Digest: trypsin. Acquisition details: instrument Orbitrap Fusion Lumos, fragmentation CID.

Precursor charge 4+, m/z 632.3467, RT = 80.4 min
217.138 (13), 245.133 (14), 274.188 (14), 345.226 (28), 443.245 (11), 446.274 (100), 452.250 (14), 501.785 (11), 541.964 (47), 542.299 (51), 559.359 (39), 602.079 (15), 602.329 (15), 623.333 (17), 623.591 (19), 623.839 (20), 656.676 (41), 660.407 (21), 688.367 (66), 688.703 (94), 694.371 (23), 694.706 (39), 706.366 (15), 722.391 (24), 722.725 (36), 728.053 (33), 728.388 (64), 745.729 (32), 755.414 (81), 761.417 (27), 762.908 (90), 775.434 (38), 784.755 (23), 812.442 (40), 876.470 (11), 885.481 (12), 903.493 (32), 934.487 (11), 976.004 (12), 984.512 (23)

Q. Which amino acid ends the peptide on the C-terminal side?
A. Arginine, R.

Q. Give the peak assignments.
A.
274.19  y2+ +VR
345.23  y3+ +A
446.27  y4+ +T
559.36  y5+ +L
660.41  y6+ +T
775.43  y7+ +D
903.49  y8+ +Q
452.25  y8++
501.79  y9++ +V
694.71  y19+++
728.39  y20+++ +T
761.42  y21+++ +V
245.13  b2+ +MI
542.30  b5+ +VTP
706.37  b13++
762.91  b14++ +I
812.44  b15++ +V
876.47  b16++ +Q
984.51  b18++ +DT
443.25  y8-H2O++
976.00  b18-NH3++
217.14  a2+

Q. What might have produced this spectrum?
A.
  MIVTPQSNRPVMGIVQDTLTAVR [0.99]

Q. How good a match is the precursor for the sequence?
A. +4.7 ppm, based on a calculated m/z of 632.3437.

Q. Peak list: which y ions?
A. y2, y3, y4, y5, y6, y7, y8, y9, y19, y20 and y21.

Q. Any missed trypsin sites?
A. Missed sites: 0.